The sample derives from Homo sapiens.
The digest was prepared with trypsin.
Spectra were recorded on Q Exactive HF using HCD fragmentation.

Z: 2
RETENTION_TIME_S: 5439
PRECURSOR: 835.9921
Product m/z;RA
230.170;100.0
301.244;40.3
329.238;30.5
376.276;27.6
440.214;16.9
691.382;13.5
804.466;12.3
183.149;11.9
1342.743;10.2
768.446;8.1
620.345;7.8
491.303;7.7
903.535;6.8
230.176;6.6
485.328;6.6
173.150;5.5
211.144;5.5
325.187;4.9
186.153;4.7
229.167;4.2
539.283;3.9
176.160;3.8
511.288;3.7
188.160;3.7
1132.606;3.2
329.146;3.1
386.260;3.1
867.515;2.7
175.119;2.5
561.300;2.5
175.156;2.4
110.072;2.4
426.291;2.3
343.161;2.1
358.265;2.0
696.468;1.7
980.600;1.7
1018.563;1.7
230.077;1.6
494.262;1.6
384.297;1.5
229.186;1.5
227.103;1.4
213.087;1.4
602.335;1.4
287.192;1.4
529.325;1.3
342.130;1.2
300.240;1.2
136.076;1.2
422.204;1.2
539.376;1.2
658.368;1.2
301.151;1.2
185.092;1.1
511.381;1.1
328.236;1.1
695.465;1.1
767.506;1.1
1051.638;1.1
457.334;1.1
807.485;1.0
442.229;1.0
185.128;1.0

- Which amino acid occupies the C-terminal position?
  The residue is lysine (K).

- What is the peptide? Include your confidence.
  [TMT6plex]-VPINDVLAEDK[TMT6plex] (high)

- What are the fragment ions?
  183.149 -> PI-CO internal, 185.128 -> LA internal, 211.144 -> PI internal, 230.077 -> ND internal, 230.170 -> cleaved tag, 301.244 -> a1, 325.187 -> PIN internal, 329.146 -> NDV internal, 329.238 -> b1, 343.161 -> IND internal, 358.265 -> y1-H2O, 376.276 -> y1, 426.291 -> b2, 440.214 -> PIND internal, 442.229 -> INDV internal, 491.303 -> y2, 511.381 -> a3, 539.283 -> PINDV internal, 539.376 -> b3, 602.335 -> y3-H2O, 620.345 -> y3, 691.382 -> y4, 768.446 -> b5, 804.466 -> y5, 867.515 -> b6, 903.535 -> y6, 980.600 -> b7, 1018.563 -> y7, 1051.638 -> b8, 1132.606 -> y8, 1342.743 -> y10

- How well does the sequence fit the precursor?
  m/z (calc) = 835.9901; error = +2.4 ppm.

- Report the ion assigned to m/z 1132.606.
  m/z 1132.606 is identified as y8, representing the last 8 residues (NDVLAEDK), charge 1+.

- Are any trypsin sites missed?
  Zero missed sites.